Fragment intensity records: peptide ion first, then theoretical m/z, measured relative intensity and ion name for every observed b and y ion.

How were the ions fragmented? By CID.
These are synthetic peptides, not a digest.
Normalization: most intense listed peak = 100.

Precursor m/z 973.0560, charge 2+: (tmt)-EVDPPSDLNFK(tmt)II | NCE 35
359.2128,42 b1|458.2812,66 b2|488.8233,1 y6 2+|546.3367,1 y7 2+|573.3082,12 b3|589.8528,3 y8 2+|
602.4438,1 y3|638.3792,3 y9 2+|670.3609,100 b4|686.9055,8 y10 2+|744.4190,54 y11 2+|767.4137,7 b5|
793.9532,49 y12 2+|850.9666,76 b11 2+|854.4457,41 b6|863.5552,16 y5|907.5087,70 b12 2+|976.6393,1 y6|
1082.5568,3 b8|1091.6663,41 y7|1178.6982,1 y8|1196.5996,3 b9|1275.7510,3 y9|1343.6681,3 b10|
1372.8037,9 y10|1487.8307,72 y11|1586.8992,7 y12

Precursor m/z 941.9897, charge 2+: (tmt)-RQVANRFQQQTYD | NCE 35
615.3569,5 b8 2+|679.3862,16 b9 2+|743.4155,11 b10 2+|793.9393,11 b11 2+|798.4783,5 b5|875.4709,100 b12 2+

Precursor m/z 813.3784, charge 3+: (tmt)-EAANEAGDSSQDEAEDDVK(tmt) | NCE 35
359.2128,6 b1|376.2757,100 y1|417.7239,4 y5 2+|430.2499,8 b2|453.2425,4 y6 2+|475.3441,19 y2|
501.2870,10 b3|517.7638,6 y7 2+|575.2773,6 y8 2+|590.3711,17 y3|615.3300,15 b4|639.3066,6 y9 2+|
682.8226,10 y10 2+|705.3980,33 y4|726.3386,19 y11 2+|744.3726,35 b5|783.8521,12 y12 2+|834.4406,27 y5|
847.8813,4 y14 2+|872.4312,8 b7|905.4777,21 y6|912.4026,4 y15 2+|987.4581,19 b8|1004.9427,2 y17 2+|
1034.5204,6 y7|1074.4901,15 b9|1149.5472,15 y8|1161.5221,8 b10|1289.5807,12 b11|1364.6379,2 y10|
1404.6077,4 b12|1451.6699,6 y11|1533.6503,6 b13

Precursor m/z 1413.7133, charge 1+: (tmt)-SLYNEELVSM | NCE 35
430.2863,1 b2|593.3496,4 b3|707.3926,5 b4|836.4351,13 b5|965.4777,35 b6|1078.5618,67 b7|
1097.5183,1 y9|1177.6302,100 b8|1264.6622,25 b9

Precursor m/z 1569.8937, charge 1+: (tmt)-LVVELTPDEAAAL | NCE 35
442.3227,5 b2|541.3911,15 b3|670.4337,50 b4|686.3356,2 y7|783.5178,53 b5|787.3832,1 y8|
884.5654,100 b6|1096.6451,31 b8|1225.6877,25 b9|1296.7249,33 b10|1367.7620,47 b11|1438.7991,54 b12

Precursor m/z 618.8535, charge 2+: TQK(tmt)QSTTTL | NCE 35
230.1135,14 b2|233.1496,16 y2|334.1973,14 y3|401.7346,3 b5 2+|435.2449,8 y4|452.2585,8 b6 2+|
502.7823,43 b7 2+|504.3004,14 y7 2+|522.2770,24 y5|553.3062,100 b8 2+|587.3714,59 b3|650.3356,19 y6|
715.4300,41 b4|802.4620,30 b5|903.5097,57 b6|1004.5574,35 b7|1007.5934,38 y7

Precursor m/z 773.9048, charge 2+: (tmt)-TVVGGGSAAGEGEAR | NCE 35
246.1561,34 y2|331.2179,51 b1|430.2863,76 b2|432.2201,46 y4|481.2203,2 y11 2+|529.3547,73 b3|
586.3762,29 b4|608.7994,5 y14 2+|618.2842,22 y6|643.3976,20 b5|689.3213,61 y7|700.4191,17 b6|
760.3584,22 y8|787.4511,12 b7|847.3904,7 y9|858.4882,24 b8|904.4119,15 y10|929.5254,41 b9|
961.4333,27 y11|986.5468,10 b10|1018.4548,100 y12|1115.5895,46 b11|1117.5232,80 y13|1172.6108,7 b12|
1216.5917,32 y14|1301.6534,39 b13|1372.6906,22 b14

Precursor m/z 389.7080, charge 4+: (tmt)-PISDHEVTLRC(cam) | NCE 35
179.0485,7 y1|224.6205,2 y3 2+|275.1443,12 y4 2+|324.6785,6 y5 2+|327.2230,82 b1|335.1496,30 y2|
343.8309,1 y8 3+|440.3070,8 b2|448.2337,42 y3|454.7374,100 b6 2+|457.7293,4 y7 2+|459.9278,14 b10 3+|
504.2716,26 b7 2+|515.2427,2 y8 2+|527.3391,6 b3|549.2814,75 y4|554.7955,12 b8 2+|642.3660,4 b4|
648.3497,12 y5

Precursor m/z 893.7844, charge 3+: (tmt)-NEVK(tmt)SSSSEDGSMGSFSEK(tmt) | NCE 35
344.2131,5 b1|376.2757,25 y1|413.7290,3 y5 2+|442.2398,3 y6 2+|465.2946,5 b4 2+|473.2557,15 b2|
505.3183,8 y2|507.7600,1 y7 2+|508.8107,4 b5 2+|552.3267,5 b6 2+|572.3242,5 b3|579.7867,3 y9 2+|
592.3503,19 y3|595.8427,8 b7 2+|639.3587,4 b8 2+|701.8215,4 y11 2+|703.8800,21 b9 2+|739.4188,17 y4|
745.3375,11 y12 2+|761.3935,100 b10 2+|788.8536,9 y13 2+|789.9042,28 b11 2+|826.4508,16 y5|832.3696,8 y14 2+|
833.4202,28 b12 2+|875.8856,43 y15 2+|883.4723,27 y6|898.9405,5 b13 2+|927.4512,21 b14 2+|929.5820,7 b4|
970.9672,21 b15 2+|1014.5128,9 y7|1016.6141,16 b5|1044.5015,9 b16 2+|1054.5145,13 y16 2+|1088.0175,8 b17 2+|
1101.5448,7 y8|1103.6461,15 b6|1152.5387,17 b18 2+|1158.5663,63 y9|1168.5701,13 y18 2+|1190.6781,1 b7|
1273.5931,12 y10|1402.6357,4 y11|1489.6678,4 y12|1521.7797,4 b10|1576.6998,4 y13|1578.8011,3 b11|
1665.8331,1 b12

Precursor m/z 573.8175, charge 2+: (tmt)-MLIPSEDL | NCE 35
247.1288,5 y2|474.2948,4 b2|587.3788,100 b3|673.3403,2 y6|771.4636,2 b5|900.5062,11 b6|
1015.5331,8 b7